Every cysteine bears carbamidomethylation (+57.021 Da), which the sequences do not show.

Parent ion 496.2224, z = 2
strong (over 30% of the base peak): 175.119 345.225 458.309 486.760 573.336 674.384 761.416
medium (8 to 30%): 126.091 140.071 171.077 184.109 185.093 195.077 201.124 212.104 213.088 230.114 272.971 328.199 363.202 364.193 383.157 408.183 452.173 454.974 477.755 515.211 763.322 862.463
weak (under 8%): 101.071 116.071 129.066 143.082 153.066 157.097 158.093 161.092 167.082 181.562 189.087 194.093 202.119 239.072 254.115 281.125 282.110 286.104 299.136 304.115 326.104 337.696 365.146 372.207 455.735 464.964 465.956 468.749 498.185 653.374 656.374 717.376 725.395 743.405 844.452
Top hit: DLGTDDEAR (high)
Modifications: none | Molecular formula: C38H62N12O19 | Precursor mass error: +4.9 ppm | Explained intensity: 7% | Taxon: Saccharomyces cerevisiae | Stretches of unproven order: D1-L2, G3-A8
Fragment annotation: 175.119 [y1 +R] | 763.322 [y7] | 158.093 [y1-17] | 201.124 [a2]

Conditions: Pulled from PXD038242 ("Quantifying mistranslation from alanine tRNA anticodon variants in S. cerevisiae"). Origin (species): Saccharomyces cerevisiae. Experimental condition: material: cells; medium: medium lacking leucine and uracil. Enzyme: trypsin. Data were collected with HCD fragmentation on Orbitrap Eclipse.